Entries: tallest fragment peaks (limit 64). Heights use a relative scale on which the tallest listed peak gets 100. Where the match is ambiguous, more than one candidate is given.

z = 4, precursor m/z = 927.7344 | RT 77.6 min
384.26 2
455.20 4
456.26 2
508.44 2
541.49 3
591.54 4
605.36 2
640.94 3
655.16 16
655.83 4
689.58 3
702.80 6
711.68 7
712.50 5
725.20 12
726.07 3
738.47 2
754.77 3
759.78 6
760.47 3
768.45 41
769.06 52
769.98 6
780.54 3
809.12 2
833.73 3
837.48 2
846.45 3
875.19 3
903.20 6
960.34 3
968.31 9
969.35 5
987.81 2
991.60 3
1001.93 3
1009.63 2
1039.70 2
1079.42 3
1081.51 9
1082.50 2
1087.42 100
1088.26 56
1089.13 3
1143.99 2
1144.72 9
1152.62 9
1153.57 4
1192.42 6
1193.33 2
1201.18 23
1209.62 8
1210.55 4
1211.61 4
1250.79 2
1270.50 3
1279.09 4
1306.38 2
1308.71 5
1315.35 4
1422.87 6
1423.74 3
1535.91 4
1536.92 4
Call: HLDGISDDDIAGVNIPTGIPLLYELDDDFKPVIK
ID confidence: good, 90%
Other possibilities: none close
Modified residues: none
Calculated mass: 3706.8982 Da
Matched intensity: 48%
Cleavages seen: 8 of 33
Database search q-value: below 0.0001
Source protein: 2,3-bisphosphoglycerate-dependent phosphoglycerate mutase (gpmA, A0A9X5LT31)
Location: 193-226
Taxon: Cutibacterium granulosum
Peak assignments: 655.16 = b13 2+, 725.20 = y19 3+, 738.47 = b7, 768.45 = b15 2+, 903.20 = y15 2+, 968.31 = b9, 969.35 = b9 isotope, 1081.51 = b10, 1082.50 = b10 isotope, 1087.42 = y19 2+, 1144.72 = b32-NH3 3+ or b32-H2O 3+, 1152.62 = b11, 1153.57 = b11 isotope, 1209.62 = b12, 1210.55 = b12 isotope, 1308.71 = b13, 1535.91 = b15, 1536.92 = b15 isotope

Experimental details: Derived from Cutibacterium granulosum DSM 20700. Digestion: trypsin. The measurements used Orbitrap Fusion Lumos as the mass spectrometer and CID for fragmentation. Expect fragment mass errors of up to 0.5 m/z.